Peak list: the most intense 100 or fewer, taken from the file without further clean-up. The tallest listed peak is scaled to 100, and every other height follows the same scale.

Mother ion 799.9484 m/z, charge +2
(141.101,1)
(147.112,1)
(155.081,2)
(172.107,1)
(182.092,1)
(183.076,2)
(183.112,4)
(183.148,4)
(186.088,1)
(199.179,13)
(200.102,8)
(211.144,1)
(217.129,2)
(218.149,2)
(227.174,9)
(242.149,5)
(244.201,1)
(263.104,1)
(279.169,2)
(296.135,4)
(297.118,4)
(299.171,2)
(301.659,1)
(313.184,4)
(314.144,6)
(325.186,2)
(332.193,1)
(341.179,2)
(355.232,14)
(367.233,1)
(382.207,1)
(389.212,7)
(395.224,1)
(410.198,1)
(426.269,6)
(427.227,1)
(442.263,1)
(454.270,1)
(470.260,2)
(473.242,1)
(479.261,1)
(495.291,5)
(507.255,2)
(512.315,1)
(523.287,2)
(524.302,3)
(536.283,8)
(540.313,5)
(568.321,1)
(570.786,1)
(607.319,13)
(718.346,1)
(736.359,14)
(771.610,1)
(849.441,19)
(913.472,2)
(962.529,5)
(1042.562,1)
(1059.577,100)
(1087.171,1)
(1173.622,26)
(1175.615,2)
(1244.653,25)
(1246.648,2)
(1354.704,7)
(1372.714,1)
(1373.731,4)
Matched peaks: 147.112 y(1); 172.107 internal-AQ-28; 186.088 internal-AN; 200.102 internal-AQ; 242.149 b(2); 299.171 internal-LAN; 313.184 internal-QLA; 355.232 b(3); 426.269 b(4); 427.227 internal-QLAN; 512.315 a(5); 523.287 b(5)-17; 540.313 b(5); 1059.577 y(9); 1173.622 y(10); 1244.653 y(11)
Sequence: LQLANEEIAQVRSK (confidence 0.90)
Mods: none
Chemical formula: C68H119N21O23
Theoretical neutral mass: 1597.8788 Da
Error: +2.2 ppm
Explained intensity: 53%
Cleavages seen: 5 of 13
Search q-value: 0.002
Taxon: Homo sapiens
Measured neutral mass: 1597.882 Da

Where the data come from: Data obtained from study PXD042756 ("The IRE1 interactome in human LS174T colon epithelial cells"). Taxon: Homo sapiens. Protease for the digest: trypsin. Acquired on Q Exactive. The software merged each recognised isotope cluster into one peak at charge 1.